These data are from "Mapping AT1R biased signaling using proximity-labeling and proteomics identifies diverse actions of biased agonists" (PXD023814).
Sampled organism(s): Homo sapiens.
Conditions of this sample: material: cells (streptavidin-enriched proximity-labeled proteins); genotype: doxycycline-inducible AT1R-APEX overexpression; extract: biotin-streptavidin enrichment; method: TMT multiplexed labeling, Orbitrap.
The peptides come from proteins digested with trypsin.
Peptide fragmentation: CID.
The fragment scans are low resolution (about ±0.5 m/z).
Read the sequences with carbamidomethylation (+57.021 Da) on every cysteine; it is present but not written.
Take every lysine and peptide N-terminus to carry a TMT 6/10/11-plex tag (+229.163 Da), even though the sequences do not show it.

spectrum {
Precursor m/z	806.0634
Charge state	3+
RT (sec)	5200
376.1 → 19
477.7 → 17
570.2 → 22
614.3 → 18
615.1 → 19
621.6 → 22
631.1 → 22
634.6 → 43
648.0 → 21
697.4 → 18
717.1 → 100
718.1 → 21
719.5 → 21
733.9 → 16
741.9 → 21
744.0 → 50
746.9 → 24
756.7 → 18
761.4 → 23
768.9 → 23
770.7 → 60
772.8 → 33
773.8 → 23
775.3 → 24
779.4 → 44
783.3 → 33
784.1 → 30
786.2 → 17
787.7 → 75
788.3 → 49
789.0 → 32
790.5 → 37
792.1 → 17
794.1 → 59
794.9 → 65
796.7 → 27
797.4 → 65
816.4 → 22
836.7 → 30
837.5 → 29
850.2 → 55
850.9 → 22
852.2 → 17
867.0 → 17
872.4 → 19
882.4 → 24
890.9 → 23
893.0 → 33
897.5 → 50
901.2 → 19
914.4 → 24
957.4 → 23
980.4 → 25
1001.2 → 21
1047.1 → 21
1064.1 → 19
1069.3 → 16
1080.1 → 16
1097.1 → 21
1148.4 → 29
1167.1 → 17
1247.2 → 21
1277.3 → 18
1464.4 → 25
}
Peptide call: GTDVDVHWEFEQIQDNVR [0.99]
PTMs: only the fixed ones
Chemical formula: C103[13C]4H159N28[15N]O35
Share of listed intensity explained: 29%
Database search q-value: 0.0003
Source protein: Solute carrier family 2, facilitated glucose transporter member 6 (SLC2A6, Q9UGQ3)
Position in protein: 239-256
Measured neutral mass: 2415.168 Da
Assigned peaks: b8(2+) 570.2 | y5 631.1 | b9(2+) 634.6 | b5 717.1 | b5 isotope 718.1 | y6 744.0 | b11(2+) 772.8 | b6 816.4 | b12(2+) 836.7 | y13(2+) 850.2 | y7 872.4 | b13(2+) 893.0 | y15(2+) or b14(2+) 957.4 | y8 1001.2 | y9 1148.4 | y10 1277.3